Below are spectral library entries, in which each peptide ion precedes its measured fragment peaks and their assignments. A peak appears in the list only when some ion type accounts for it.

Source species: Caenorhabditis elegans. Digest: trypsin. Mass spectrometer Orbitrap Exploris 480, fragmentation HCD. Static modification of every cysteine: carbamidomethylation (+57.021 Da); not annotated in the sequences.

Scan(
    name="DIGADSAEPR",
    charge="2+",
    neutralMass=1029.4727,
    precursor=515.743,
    ms2=[(129.07, 3, "int(GA)"), (143.12, 2, "int(IG-CO)"), (159.08, 2, "int(SA)"), (171.11, 2, "int(IG)"), (175.12, 7, "y1"), (201.12, 100, "a2"), (229.12, 16, "b2"), (244.09, 2, "int(GAD)"), (255.14, 5, "y2-NH3"), (272.17, 16, "y2"), (286.14, 11, "b3"), (357.17, 1, "b4"), (401.21, 2, "y3"), (472.25, 3, "y4"), (506.74, 2, "p-H2O 2+"), (559.28, 14, "y5"), (674.31, 20, "y6"), (745.35, 7, "y7"), (784.35, 1, "y8-H2O"), (802.36, 63, "y8")]
)
Confidence in the match: firm

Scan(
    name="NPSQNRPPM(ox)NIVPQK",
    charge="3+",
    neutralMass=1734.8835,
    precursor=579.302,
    ms2=[(129.10, 46, "y1-H2O"), (130.09, 26, "y1-NH3"), (147.11, 37, "y1"), (195.08, 31, "b2-NH3"), (212.10, 25, "b2"), (281.12, 16, "b3-H2O"), (299.13, 18, "b3"), (355.19, 14, "y3-NH3"), (372.22, 100, "y3"), (471.29, 16, "y4"), (520.29, 32, "y9 2+"), (541.29, 40, "y14 3+"), (598.33, 29, "y10 2+"), (655.36, 36, "y11 2+"), (719.38, 21, "y12 2+"), (762.90, 32, "y13 2+"), (763.40, 38, "y13 2+ 13C")]
)
Confidence in the match: firm

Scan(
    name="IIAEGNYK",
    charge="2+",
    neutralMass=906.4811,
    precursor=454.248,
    ms2=[(129.10, 28, "y1-H2O"), (130.09, 7, "y1-NH3"), (136.08, 11, "immonium Y"), (147.11, 11, "y1"), (157.13, 3, "int(IA-CO)"), (172.07, 3, "int(GN)"), (185.13, 4, "int(IA)"), (199.18, 84, "a2"), (201.09, 6, "int(AE)"), (227.17, 20, "b2"), (310.17, 11, "y2"), (372.15, 4, "int(AEGN)"), (481.24, 14, "y4"), (610.28, 14, "y5"), (681.32, 100, "y6"), (794.40, 21, "y7")]
)
Confidence in the match: firm